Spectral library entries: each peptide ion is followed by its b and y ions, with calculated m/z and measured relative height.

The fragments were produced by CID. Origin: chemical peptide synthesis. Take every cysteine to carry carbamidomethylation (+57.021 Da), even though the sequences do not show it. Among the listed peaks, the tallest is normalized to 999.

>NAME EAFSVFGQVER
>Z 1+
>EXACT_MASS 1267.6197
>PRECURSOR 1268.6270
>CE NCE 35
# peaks
403.230 10 [y3]
435.187 30 [b4]
534.256 50 [b5]
588.310 110 [y5]
681.324 20 [b6]
735.378 80 [y6]
834.447 100 [y7]
866.404 30 [b8]
921.479 110 [y8]
965.473 50 [b9]
1068.547 130 [y9]
1094.515 50 [b10]
1139.584 999 [y10]

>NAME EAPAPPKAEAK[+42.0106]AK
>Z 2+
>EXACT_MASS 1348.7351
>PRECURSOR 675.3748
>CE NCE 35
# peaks
218.150 10 [y2]
298.140 20 [b3]
369.177 30 [b4]
394.237 20 [y7++]
442.764 40 [y8++]
459.293 70 [y4]
466.230 10 [b5]
491.290 999 [y9++]
526.809 30 [y10++]
566.803 20 [b11++]
575.335 969 [y11++]
588.335 20 [y5]
602.322 10 [b12++]
610.854 250 [y12++]
659.372 50 [y6]
762.414 10 [b8]
884.520 100 [y8]
891.457 40 [b9]
962.494 10 [b10]
981.573 519 [y9]
1052.610 40 [y10]
1132.600 20 [b11]
1149.663 40 [y11]
1203.637 40 [b12]

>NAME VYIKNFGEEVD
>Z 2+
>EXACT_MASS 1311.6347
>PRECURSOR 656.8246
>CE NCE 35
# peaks
233.113 70 [y2]
263.139 220 [b2]
362.156 60 [y3]
376.223 110 [b3]
476.250 40 [b8++]
491.198 30 [y4]
504.318 30 [b4]
525.759 100 [y9++]
540.772 939 [b9++]
548.220 60 [y5]
590.306 999 [b10++]
607.290 40 [y10++]
618.361 60 [b5]
695.288 40 [y6]
765.429 160 [b6]
809.331 90 [y7]
822.451 60 [b7]
937.426 230 [y8]
951.493 240 [b8]
1050.510 330 [y9]
1080.536 599 [b9]

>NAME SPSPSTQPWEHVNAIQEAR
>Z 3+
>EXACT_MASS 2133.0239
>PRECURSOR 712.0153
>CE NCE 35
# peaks
246.156 50 [y2]
272.124 40 [b3]
450.749 10 [y8++]
503.257 40 [y4]
519.278 60 [y9++]
557.257 10 [b6]
583.799 40 [y10++]
616.341 60 [y5]
617.778 90 [b11++]
667.312 140 [b12++]
676.839 50 [y11++]
685.315 60 [b7]
687.378 50 [y6]
725.365 320 [y12++]
759.852 30 [b14++]
789.395 30 [y13++]
801.421 200 [y7]
816.394 10 [b15++]
839.918 100 [y14++]
880.424 10 [b16++]
883.434 110 [y15++]
900.490 70 [y8]
931.961 999 [y16++]
944.945 100 [b17++]
968.447 20 [b9]
975.477 390 [y17++]
980.463 20 [b18++]
1037.549 30 [y9]
1097.490 20 [b10]
1449.723 20 [y12]

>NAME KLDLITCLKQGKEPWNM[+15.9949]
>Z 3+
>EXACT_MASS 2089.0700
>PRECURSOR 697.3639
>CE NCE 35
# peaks
242.186 40 [b2]
280.096 90 [y2]
342.718 20 [b6++]
357.213 80 [b3]
466.175 40 [y3]
470.297 70 [b4]
503.227 70 [y8++]
543.323 10 [b9++]
563.228 320 [y4]
567.274 110 [y9++]
583.381 150 [b5]
607.352 150 [b10++]
623.816 70 [y10++]
635.863 40 [b11++]
684.429 50 [b6]
699.911 10 [b12++]
703.831 10 [y11++]
754.355 300 [y12++]
764.432 250 [b13++]
810.897 280 [y13++]
812.958 40 [b14++]
820.366 50 [y6]
844.460 100 [b7]
867.439 350 [y14++]
877.387 290 [y7]
905.998 300 [b15++]
924.953 949 [y15++]
957.544 280 [b8]
963.019 420 [b16++]
981.495 999 [y16++]
1005.446 170 [y8]
1085.639 150 [b9]
1133.541 50 [y9]
1270.719 20 [b11]

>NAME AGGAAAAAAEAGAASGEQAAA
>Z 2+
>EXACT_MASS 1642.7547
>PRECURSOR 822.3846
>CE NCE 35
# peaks
328.162 55 [b5]
360.188 55 [y4]
399.199 139 [b6]
470.236 222 [b7]
541.273 333 [b8]
546.252 166 [y6]
612.310 416 [b9]
633.284 444 [y7]
704.321 444 [y8]
741.353 582 [b10]
775.358 194 [y9]
812.390 361 [b11]
832.380 139 [y10]
869.411 277 [b12]
903.417 472 [y11]
940.448 694 [b13]
1011.485 999 [b14]
1032.459 361 [y12]
1098.517 388 [b15]
1103.496 361 [y13]
1155.539 28 [b16]
1174.533 194 [y14]
1245.571 111 [y15]
1284.582 166 [b17]
1316.608 83 [y16]
1387.645 55 [y17]
1412.640 111 [b18]
1483.677 28 [b19]

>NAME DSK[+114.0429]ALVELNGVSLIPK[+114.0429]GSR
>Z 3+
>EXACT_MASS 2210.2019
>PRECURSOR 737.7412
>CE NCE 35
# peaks
258.624 10 [b4++]
262.151 30 [y2]
319.172 30 [y3]
329.685 150 [y5++]
386.227 50 [y6++]
429.222 10 [b7++]
442.769 30 [y7++]
445.204 60 [b3]
486.285 40 [y8++]
516.241 70 [b4]
542.785 80 [b9++]
561.310 30 [y4]
564.330 50 [y10++]
571.296 60 [b10++]
620.830 50 [b11++]
621.352 40 [y11++]
629.325 90 [b5]
658.363 999 [y5]
664.346 100 [b12++]
677.894 80 [y12++]
720.888 120 [b13++]
728.394 360 [b6]
742.415 20 [y13++]
771.447 180 [y6]
777.430 90 [b14++]
791.949 70 [y14++]
825.957 20 [b15++]
848.491 90 [y15++]
857.436 60 [b7]
884.010 90 [y16++]
884.531 470 [y7]
970.520 70 [b8]
971.563 250 [y8]
975.536 40 [b17++]
1005.079 70 [y17++]
1019.052 30 [b18++]
1070.632 10 [y9]
1084.563 20 [b9]
1127.653 20 [y10]
1141.585 30 [b10]
1240.653 40 [b11]
1241.696 20 [y11]
1327.685 20 [b12]
1440.769 30 [b13]
1553.853 20 [b14]

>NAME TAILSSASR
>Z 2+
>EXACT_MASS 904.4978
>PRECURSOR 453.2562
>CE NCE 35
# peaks
173.092 280 [b2]
175.119 10 [y1]
262.151 60 [y2]
286.176 509 [b3]
333.188 110 [y3]
367.214 400 [y7++]
399.260 340 [b4]
402.732 10 [y8++]
420.220 280 [y4]
486.292 120 [b5]
507.252 999 [y5]
573.324 40 [b6]
620.336 969 [y6]
644.361 20 [b7]
733.420 639 [y7]

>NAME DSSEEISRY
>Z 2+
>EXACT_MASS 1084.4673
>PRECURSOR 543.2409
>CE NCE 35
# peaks
182.081 330 [y1]
203.066 50 [b2]
290.098 20 [b3]
338.182 210 [y2]
398.695 10 [y6++]
419.141 80 [b4]
425.214 659 [y3]
442.211 160 [y7++]
452.704 639 [b8++]
485.727 20 [y8++]
538.298 200 [y4]
548.183 30 [b5]
661.268 280 [b6]
667.341 360 [y5]
748.300 100 [b7]
796.384 130 [y6]
883.416 170 [y7]
904.401 999 [b8]